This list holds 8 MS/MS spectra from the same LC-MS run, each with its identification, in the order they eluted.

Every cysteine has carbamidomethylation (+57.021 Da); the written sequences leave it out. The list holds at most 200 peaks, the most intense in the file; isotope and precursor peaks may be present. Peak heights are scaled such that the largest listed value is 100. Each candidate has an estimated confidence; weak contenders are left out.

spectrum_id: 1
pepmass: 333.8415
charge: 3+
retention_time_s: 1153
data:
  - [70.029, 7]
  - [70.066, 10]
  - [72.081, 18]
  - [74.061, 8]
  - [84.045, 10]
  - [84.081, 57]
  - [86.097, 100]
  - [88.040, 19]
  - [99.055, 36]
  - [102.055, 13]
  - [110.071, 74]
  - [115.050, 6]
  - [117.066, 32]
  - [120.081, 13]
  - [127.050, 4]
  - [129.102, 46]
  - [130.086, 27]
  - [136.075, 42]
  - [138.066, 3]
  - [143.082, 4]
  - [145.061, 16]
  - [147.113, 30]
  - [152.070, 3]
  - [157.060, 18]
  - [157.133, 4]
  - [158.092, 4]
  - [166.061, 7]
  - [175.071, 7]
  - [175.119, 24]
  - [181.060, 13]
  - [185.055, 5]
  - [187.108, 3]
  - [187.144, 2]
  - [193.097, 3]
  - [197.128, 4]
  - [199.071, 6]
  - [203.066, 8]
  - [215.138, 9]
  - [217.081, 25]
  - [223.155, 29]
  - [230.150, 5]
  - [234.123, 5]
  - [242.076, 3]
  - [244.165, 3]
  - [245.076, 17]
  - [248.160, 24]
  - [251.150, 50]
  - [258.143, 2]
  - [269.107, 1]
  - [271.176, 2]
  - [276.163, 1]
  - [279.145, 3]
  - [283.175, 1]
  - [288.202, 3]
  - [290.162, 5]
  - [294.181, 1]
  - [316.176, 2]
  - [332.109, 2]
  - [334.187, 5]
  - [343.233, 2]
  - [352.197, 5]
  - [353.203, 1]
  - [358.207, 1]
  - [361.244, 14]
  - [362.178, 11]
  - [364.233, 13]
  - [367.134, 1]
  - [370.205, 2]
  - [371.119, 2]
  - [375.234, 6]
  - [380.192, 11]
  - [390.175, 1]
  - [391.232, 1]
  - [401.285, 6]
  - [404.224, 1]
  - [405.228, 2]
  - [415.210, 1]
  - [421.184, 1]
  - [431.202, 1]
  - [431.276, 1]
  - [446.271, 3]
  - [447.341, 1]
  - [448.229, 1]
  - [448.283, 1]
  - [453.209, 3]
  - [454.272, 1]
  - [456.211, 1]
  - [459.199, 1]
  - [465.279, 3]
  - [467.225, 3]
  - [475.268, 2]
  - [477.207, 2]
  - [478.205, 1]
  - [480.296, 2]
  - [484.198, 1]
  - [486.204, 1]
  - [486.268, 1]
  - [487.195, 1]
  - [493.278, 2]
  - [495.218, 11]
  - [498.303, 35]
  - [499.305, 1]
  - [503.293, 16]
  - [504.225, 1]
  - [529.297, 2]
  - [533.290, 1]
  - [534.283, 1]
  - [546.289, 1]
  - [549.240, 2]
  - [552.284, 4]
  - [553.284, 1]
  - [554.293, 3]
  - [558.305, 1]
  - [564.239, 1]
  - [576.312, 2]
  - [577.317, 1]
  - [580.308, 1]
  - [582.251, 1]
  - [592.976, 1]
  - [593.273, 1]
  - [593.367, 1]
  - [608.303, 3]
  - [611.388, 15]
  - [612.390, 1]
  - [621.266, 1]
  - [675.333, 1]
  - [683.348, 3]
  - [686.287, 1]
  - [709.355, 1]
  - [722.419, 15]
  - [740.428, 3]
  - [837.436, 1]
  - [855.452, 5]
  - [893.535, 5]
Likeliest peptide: GSDEIHITK 99%
Chemical formula: C42H70N12O16; Share of listed intensity explained: 55%
Matched peaks: y1 2+ (74.061), imm(E-H2O) (84.045), imm(K-NH3) (84.081), imm(L/I) (86.097), imm(D) (88.040), imm(E) (102.055), imm(H) (110.071), a2 (117.066), b2-H2O (127.050), y1-H2O (129.102), y1-NH3 (130.086), b2 (145.061), y1 (147.113), y2-H2O (230.150), b3-H2O (242.076), y2 (248.160), int SDE (332.109), int HIT-H2O (334.187), y3-H2O (343.233), int HIT (352.197), int HIT M+1 (353.203), y3 (361.244), int IHI (364.233), b4-H2O (371.119), int EIH (380.192), int IHIT (465.279), y4-H2O (480.296), b5-H2O (484.198), int EIHI (493.278), int DEIH (495.218), y4 (498.303), y4 M+1 (499.305), y5 (611.388), y5 M+1 (612.390), b6-H2O (621.266), y6-H2O (722.419), y6 (740.428), y7 (855.452)

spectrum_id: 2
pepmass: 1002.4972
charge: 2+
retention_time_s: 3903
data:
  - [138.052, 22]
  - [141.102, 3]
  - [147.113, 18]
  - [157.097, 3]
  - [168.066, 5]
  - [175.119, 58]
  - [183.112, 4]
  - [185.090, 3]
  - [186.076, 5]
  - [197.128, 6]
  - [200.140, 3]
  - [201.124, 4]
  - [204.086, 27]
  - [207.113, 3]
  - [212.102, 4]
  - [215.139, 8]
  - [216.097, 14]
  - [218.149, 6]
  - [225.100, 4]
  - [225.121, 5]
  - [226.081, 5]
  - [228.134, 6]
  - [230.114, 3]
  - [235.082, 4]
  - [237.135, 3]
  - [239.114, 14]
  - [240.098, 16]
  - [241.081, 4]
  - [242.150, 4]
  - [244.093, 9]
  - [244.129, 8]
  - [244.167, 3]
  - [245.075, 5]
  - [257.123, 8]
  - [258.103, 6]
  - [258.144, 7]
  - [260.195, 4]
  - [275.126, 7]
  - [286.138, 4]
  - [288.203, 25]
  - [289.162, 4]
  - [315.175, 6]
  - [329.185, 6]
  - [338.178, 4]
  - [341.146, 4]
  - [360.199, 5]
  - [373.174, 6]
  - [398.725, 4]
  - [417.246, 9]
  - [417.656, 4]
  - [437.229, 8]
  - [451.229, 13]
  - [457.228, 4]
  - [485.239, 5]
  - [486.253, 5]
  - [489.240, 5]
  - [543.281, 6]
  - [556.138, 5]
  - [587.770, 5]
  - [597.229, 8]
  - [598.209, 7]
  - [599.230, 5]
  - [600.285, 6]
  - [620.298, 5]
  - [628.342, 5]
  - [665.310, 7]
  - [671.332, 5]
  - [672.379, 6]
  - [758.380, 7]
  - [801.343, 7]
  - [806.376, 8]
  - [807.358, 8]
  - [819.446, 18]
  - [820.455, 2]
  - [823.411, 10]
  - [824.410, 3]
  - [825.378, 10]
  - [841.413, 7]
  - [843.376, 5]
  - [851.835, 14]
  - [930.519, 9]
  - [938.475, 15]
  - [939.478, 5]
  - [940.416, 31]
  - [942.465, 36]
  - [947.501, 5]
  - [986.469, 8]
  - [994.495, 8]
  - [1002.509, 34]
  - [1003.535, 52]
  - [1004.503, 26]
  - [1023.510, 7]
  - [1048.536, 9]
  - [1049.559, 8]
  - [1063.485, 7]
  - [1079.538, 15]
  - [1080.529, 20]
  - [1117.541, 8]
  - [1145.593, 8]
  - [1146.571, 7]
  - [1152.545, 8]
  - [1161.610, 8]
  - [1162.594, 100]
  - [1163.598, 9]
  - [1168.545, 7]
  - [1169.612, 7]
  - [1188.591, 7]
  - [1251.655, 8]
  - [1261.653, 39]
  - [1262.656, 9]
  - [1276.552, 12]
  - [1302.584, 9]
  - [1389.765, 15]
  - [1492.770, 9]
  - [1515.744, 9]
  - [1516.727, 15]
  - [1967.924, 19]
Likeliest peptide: QQENDKVNTQFAQLANR 99%
Chemical formula: C83H134N28O30; Share of listed intensity explained: 29%
Matched peaks: y1 (175.119), b2-H2O (239.114), b2-NH3 (240.098), b2 (257.123), y2 (289.162), y3 (360.199), b5-H2O (597.229), b5-NH3 (598.209), y6 (672.379), y7 (819.446), y7 M+1 (820.455), b7-NH3 (825.378), y16 2+ (938.475), y8 (947.501), y9 (1048.536), y10 (1162.594), y10 M+1 (1163.598), y11 (1261.653), y11 M+1 (1262.656), y12 (1389.765)

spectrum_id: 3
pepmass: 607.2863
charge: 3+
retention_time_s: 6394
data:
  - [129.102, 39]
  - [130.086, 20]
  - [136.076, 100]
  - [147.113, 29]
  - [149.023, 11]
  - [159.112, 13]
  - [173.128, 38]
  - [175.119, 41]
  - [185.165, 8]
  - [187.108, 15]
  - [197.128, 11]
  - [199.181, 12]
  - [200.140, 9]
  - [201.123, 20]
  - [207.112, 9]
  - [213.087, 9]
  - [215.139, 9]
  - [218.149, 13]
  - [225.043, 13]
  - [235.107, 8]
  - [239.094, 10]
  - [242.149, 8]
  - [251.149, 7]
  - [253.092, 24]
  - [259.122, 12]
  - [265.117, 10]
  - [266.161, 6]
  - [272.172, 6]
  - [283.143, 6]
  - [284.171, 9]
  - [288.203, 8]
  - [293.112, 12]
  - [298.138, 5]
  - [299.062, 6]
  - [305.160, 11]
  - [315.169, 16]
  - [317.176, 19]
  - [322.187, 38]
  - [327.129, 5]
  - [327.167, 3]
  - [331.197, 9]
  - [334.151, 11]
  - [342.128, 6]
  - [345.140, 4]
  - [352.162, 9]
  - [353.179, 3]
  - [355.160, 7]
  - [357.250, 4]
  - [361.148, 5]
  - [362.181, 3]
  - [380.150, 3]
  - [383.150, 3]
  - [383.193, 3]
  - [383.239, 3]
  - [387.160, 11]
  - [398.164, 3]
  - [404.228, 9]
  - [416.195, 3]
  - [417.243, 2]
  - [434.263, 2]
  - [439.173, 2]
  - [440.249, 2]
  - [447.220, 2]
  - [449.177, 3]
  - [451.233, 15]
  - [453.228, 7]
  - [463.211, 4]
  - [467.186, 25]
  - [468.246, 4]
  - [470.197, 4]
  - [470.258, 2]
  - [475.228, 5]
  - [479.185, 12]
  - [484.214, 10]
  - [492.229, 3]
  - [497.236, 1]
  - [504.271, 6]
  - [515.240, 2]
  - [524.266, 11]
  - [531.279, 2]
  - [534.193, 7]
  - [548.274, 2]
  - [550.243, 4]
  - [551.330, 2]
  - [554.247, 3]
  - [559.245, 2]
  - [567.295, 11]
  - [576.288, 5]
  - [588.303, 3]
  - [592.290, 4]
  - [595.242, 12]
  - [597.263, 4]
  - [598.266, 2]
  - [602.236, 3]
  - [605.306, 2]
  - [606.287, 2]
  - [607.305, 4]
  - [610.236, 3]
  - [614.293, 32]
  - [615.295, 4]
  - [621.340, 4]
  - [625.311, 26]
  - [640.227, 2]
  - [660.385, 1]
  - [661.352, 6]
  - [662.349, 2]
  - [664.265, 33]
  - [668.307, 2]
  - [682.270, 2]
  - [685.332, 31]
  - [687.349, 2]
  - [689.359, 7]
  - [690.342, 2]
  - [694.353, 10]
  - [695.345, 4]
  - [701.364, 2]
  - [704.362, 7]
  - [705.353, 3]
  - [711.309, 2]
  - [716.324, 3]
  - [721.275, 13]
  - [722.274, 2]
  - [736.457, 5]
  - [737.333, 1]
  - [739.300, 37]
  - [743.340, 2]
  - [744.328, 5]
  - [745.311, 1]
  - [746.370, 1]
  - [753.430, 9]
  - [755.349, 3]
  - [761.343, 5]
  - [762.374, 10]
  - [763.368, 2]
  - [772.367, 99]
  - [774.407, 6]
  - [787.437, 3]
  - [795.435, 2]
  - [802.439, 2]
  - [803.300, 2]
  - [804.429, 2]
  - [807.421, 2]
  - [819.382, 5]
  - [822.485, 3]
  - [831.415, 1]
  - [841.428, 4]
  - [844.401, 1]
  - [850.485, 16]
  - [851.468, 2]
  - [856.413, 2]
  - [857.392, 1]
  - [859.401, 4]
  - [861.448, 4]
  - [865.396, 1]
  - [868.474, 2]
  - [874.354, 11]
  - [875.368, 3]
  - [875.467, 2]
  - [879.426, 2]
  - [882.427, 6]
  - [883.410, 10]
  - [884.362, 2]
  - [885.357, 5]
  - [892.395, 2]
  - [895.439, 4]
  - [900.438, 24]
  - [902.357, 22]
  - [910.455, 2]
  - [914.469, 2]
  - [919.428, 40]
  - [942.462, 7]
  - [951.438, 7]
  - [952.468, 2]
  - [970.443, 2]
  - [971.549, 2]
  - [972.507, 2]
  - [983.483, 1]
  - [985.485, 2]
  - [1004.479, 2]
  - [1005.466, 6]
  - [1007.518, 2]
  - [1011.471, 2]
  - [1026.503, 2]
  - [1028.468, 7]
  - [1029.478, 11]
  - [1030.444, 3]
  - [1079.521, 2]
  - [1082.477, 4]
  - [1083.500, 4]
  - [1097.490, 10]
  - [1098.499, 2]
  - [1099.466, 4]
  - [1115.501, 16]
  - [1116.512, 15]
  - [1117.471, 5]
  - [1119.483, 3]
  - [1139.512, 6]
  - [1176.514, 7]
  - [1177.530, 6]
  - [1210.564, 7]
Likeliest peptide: VSIGGTEGNWDHYWAK 99%
Chemical formula: C83H114N22O25; Share of listed intensity explained: 18%
Matched peaks: y1-H2O (129.102), y1-NH3 (130.086), imm(Y) (136.076), y1 (147.113), a2 (159.112), b2 (187.108), y2-H2O (200.140), y2-NH3 (201.123), y2 (218.149), y3 (404.228), y4 (567.295), y5 (704.362), y6 (819.382), y7 (1005.466), b11-NH3 (1099.466), y8 (1119.483), y9 (1176.514)
Further peaks fit a co-eluting peptide: HDVDQSGYFSAYEFR [z=3] - y1 (175.119), b2 (253.092), y2 (322.187), b3 (352.162), y3 (451.233), b4 (467.186), b5 (595.242), y4 (614.293), y5 (685.332), b7 (739.300), b8 (902.357), y7 (919.428), y9 (1139.512)

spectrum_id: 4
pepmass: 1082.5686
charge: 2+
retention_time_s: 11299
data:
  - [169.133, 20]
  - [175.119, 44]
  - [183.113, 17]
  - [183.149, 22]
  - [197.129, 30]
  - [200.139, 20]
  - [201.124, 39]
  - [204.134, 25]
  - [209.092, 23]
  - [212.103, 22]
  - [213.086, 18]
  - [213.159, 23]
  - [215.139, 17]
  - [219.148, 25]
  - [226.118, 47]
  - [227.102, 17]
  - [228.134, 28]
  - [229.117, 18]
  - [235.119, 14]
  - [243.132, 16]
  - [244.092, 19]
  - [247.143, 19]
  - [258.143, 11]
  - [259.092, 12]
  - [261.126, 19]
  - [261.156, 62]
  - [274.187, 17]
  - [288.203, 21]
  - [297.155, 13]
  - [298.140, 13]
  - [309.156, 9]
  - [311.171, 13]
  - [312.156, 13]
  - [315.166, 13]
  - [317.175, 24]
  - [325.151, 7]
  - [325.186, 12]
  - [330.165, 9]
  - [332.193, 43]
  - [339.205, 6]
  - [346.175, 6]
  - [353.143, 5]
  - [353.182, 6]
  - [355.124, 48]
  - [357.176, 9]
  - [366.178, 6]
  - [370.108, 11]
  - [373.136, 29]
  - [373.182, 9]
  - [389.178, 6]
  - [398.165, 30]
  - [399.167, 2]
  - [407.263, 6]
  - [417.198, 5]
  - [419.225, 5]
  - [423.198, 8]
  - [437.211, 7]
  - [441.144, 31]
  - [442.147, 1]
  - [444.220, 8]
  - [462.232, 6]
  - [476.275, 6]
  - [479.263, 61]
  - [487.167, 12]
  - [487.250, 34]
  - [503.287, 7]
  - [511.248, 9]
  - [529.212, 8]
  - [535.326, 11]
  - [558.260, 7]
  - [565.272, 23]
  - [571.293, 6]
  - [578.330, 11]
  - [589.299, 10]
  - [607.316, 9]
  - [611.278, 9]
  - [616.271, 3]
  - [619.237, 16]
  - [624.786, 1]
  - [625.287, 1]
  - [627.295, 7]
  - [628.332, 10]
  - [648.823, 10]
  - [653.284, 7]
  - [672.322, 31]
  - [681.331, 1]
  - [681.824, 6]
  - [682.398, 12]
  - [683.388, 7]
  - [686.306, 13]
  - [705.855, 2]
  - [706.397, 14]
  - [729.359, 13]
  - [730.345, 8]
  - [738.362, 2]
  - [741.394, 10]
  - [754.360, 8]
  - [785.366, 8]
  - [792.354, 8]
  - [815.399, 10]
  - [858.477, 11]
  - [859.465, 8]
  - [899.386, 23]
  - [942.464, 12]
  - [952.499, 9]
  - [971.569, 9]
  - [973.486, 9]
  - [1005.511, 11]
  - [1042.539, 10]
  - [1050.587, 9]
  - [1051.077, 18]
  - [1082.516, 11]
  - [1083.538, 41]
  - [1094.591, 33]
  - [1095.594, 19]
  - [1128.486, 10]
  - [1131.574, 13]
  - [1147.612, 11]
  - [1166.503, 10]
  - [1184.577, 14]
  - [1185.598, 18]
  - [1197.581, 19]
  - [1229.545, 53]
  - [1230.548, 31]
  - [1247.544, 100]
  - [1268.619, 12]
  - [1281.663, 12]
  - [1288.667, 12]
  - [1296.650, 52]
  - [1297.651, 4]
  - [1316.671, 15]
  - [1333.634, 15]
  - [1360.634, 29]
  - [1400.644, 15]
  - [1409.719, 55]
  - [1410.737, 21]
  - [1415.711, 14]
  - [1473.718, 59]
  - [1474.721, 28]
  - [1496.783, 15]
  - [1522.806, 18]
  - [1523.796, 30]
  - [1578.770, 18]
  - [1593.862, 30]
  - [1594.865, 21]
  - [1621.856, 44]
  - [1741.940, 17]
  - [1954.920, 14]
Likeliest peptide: M(ox)LQEDELRDTLLLVFANK 90%
Chemical formula: C95H158N24O31S; Share of listed intensity explained: 33%
Matched peaks: b2-CH4SO (197.129), b2 (261.126), y2 (261.156), int DTL-H2O (312.156), y3-NH3 (315.166), b3-CH4SO (325.186), int DTL (330.165), y3 (332.193), int QED-H2O (355.124), int QED (373.136), int RDT (373.182), y4-NH3 (462.232), y4 (479.263), y5 (578.330), b11-NH3 2+ (672.322), b16 2+ (952.499), b9-CH4SO (1082.516), b9-H2O (1128.486), b10-H2O (1229.545), b10-H2O M+1 (1230.548), b10 (1247.544), b11-CH4SO (1296.650), b11-CH4SO M+1 (1297.651), b11 (1360.634), b12-CH4SO (1409.719), b12 (1473.718), b12 M+1 (1474.721), b13-CH4SO (1522.806)

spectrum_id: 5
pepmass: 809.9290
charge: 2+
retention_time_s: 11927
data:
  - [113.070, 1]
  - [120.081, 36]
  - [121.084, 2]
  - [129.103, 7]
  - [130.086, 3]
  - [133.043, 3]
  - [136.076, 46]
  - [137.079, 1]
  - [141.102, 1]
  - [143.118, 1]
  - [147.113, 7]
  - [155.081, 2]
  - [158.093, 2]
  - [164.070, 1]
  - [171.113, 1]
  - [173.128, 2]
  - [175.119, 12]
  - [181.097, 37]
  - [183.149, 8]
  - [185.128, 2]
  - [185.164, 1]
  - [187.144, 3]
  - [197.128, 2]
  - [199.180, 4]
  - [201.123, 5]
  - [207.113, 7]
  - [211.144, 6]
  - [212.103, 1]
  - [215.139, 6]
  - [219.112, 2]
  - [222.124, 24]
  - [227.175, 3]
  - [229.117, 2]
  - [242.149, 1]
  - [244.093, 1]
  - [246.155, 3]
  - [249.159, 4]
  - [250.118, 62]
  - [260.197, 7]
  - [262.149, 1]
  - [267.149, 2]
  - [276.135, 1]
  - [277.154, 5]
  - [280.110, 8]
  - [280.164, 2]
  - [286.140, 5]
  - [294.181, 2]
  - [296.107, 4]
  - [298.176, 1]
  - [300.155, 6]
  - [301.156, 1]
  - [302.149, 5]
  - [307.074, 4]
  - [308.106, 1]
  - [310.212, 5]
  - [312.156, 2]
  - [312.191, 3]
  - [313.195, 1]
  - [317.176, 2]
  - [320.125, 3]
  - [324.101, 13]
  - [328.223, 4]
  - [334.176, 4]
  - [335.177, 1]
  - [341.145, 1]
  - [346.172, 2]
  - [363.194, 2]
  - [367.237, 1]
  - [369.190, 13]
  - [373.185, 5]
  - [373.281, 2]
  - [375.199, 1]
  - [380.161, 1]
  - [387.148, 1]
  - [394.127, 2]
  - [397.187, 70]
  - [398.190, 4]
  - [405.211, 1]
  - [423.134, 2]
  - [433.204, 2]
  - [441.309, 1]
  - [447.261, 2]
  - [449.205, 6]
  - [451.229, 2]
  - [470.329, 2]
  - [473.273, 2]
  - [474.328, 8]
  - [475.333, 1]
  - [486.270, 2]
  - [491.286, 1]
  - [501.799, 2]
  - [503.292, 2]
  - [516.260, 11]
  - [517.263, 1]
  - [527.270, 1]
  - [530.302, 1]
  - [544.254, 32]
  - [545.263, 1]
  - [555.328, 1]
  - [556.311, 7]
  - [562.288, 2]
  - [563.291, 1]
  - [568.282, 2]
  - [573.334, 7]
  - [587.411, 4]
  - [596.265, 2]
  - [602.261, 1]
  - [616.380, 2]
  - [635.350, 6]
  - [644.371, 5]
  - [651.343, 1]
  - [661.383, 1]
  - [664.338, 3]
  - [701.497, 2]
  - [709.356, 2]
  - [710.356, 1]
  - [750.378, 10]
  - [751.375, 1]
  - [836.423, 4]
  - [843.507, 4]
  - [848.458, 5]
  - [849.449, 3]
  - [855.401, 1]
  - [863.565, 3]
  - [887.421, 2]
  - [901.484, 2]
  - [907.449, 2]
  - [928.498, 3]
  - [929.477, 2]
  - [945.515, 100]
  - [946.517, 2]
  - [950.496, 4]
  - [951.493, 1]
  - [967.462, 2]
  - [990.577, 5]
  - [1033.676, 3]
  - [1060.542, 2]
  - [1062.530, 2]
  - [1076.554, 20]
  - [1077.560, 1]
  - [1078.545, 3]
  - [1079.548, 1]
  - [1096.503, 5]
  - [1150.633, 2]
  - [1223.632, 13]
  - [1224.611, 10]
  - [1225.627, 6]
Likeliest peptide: YCFDGLYIITLLK 99%
Chemical formula: C78H119N15O20S; Share of listed intensity explained: 17%
Matched peaks: imm(F) (120.081), imm(F) M+1 (121.084), y1-H2O (129.103), y1-NH3 (130.086), imm(C(cam)) (133.043), imm(Y) (136.076), imm(Y) M+1 (137.079), y1 (147.113), y2 (260.197), a2 (296.107), b2 (324.101), y3 (373.281), y4 (474.328), y4 M+1 (475.333), y5 (587.411), y7 (863.565), y9 (1033.676)

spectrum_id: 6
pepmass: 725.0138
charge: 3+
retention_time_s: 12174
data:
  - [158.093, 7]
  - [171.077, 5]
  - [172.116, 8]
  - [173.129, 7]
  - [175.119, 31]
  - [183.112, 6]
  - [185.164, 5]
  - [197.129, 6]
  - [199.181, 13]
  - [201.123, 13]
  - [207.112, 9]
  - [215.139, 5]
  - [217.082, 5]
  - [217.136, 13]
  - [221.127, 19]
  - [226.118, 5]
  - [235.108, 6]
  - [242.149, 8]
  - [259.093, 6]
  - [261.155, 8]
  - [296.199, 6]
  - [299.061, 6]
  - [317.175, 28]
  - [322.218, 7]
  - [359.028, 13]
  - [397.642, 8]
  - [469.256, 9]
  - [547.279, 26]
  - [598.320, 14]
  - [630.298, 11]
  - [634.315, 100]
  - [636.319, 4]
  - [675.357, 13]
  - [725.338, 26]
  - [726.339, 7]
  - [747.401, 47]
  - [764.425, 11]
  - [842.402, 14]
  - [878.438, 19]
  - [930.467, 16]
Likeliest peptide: TPGFGLVEEYAMMISGVSER 90%
Chemical formula: C95H149N23O31S2; Share of listed intensity explained: 52%
Matched peaks: y1-NH3 (158.093), int IS-CO (173.129), y1 (175.119), int IS-H2O (183.112), int IS (201.123), int YA-CO (207.112), int SE (217.082), int YA (235.108), int EE (259.093), y5 (547.279), y6 (634.315), y7 (747.401), y8 (878.438), b9 (930.467)

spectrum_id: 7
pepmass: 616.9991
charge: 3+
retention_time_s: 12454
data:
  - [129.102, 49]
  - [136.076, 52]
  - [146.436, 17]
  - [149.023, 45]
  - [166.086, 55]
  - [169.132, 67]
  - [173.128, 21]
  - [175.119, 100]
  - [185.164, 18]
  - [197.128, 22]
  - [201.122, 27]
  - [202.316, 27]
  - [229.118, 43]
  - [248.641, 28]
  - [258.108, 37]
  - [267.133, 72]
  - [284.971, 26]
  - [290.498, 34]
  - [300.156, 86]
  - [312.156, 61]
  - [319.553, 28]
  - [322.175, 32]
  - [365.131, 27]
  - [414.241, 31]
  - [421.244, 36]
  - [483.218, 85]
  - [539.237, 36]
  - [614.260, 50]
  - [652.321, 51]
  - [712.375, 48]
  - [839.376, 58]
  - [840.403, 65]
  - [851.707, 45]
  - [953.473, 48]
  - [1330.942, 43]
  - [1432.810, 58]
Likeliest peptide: IADAAIDLLLTSICFGR 90%
Chemical formula: C82H137N21O25S; Share of listed intensity explained: 26%
Matched peaks: y1 (175.119), int ADA (258.108), b3 (300.156), y4 (539.237), y5 (652.321), y7 (840.403), y8 (953.473)

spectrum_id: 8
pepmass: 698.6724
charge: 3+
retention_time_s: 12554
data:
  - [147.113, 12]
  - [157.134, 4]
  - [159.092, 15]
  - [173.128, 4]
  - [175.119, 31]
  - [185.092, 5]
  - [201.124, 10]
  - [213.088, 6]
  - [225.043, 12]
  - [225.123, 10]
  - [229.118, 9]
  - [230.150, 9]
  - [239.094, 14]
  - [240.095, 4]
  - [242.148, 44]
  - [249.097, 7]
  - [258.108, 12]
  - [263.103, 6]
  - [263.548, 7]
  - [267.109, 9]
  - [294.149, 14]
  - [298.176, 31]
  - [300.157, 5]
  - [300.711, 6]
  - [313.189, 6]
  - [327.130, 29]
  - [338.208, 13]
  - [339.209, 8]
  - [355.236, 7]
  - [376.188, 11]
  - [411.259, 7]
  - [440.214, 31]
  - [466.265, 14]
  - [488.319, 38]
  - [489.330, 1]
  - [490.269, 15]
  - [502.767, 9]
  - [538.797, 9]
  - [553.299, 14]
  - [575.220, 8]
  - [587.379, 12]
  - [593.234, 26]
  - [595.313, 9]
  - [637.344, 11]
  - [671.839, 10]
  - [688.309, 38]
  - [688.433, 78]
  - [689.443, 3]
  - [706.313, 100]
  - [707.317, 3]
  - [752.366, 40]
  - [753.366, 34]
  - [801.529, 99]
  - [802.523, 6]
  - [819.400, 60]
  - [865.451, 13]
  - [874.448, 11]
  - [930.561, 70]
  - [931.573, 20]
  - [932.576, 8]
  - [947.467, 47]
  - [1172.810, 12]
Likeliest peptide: EHPDNLIQFAIDFLM(ox)M(ox)K 90%
Chemical formula: C94H144N22O28S2; Share of listed intensity explained: 45%
Matched peaks: y1 (147.113), y2-CH4SO (230.150), b2-H2O (249.097), b2 (267.109), y2 (294.149), int AID (300.157), int PDN (327.130), int LIQ (355.236), int IDF (376.188), int PDNL (440.214), y4-CH4SO (490.269), int PDNLI (553.299), b5-H2O (575.220), b5 (593.234), y5-CH4SO (637.344), b6-H2O (688.309), b6 (706.313), b6 M+1 (707.317), y6-CH4SO (752.366), y6-CH4SO M+1 (753.366), b7 (819.400), y7-CH4SO (865.451), b8 (947.467)

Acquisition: Sample: Schistosoma mansoni. The sample: material: male posterior third (back end); time: adult, 45 days after mouse infection; sex: male. Peptides were generated by digestion with trypsin.